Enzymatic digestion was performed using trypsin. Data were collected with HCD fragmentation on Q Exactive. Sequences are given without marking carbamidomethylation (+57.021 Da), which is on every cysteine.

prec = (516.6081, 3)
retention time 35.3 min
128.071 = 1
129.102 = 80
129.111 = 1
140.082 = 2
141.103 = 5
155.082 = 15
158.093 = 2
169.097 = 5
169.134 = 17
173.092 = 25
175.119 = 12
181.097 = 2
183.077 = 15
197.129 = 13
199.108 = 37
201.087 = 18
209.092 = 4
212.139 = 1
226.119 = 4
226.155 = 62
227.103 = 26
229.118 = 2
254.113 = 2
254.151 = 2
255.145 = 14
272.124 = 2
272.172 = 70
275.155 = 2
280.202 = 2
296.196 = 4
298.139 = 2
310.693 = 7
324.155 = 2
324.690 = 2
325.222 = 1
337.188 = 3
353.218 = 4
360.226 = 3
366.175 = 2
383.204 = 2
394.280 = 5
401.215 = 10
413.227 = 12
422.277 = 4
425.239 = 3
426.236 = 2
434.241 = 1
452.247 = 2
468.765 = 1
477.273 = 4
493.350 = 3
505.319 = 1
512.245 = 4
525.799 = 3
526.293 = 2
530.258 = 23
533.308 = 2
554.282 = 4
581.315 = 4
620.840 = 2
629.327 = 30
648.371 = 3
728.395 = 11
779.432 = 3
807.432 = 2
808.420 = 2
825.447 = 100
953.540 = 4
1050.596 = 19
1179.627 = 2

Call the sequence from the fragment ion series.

The 3+ precursor at m/z 516.6081 corresponds to a neutral mass of 1546.802 Da.

y series, C-terminal end first, starting from the mass of water plus a proton (19.018):
y1 175.119: +156.101 = R
y2 272.172: +97.053 = P
y3 401.215: +129.043 = E
y4 530.258: +129.043 = E
y5 629.327: +99.069 = V
y6 728.395: +99.068 = V
y7 825.447: +97.052 = P
y8 953.540: +128.093 = K
y9 1050.596: +97.056 = P
y10 1179.627: +129.031 = E
The gap from the last y ion to the whole peptide (MH+) is 368.18, which corresponds to residues left unassigned

In the b series, reading runs from the N-terminus and begins at a proton (1.007):
b2 201.087: +200.080 = a mass that would fit A + E
b3 272.124: +71.037 = A

Joining the ladders at b 272.124 and y 1179.627: 97.07 = P

Together the steps give <200.080>APEPKPVVEEPR, with each open stretch written as its mass.

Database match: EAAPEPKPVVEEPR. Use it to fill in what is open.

The gap of 200.080 is EA, calculated 200.080.
Peptide mass: 1546.799 Da (calculated).

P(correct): 99%
Marked peaks:
141.103: int(AP-CO)
158.093: y1-NH3+
169.097: int(AP)
169.134: int(PV-CO)
173.092: a2+
175.119: y1+
183.077: b2-H2O+
197.129: int(PV)
199.108: int(PE-CO)
201.087: b2+
209.092: int(PE-H2O)
226.155: int(PK)
227.103: int(PE)
229.118: int(VE)
254.113: b3-H2O+
255.145: y2-NH3+
272.124: b3+
272.172: y2+
296.196: int(PVV)
298.139: int(APE)
324.155: int(PEP)
325.222: int(KPV)
383.204: y3-H2O+
401.215: y3+
413.227: y7++
422.277: int(PKPV)
425.239: int(PVVE)
426.236: y11+++
452.247: int(PEPK)
468.765: y8-NH3++
477.273: y8++
512.245: y4-H2O+
525.799: y9++
530.258: y4+
554.282: int(PVVEE)
581.315: y10-H2O++
629.327: y5+
648.371: int(PEPKPV)
728.395: y6+
807.432: y7-H2O+
808.420: y7-NH3+
825.447: y7+
953.540: y8+
1050.596: y9+
1179.627: y10+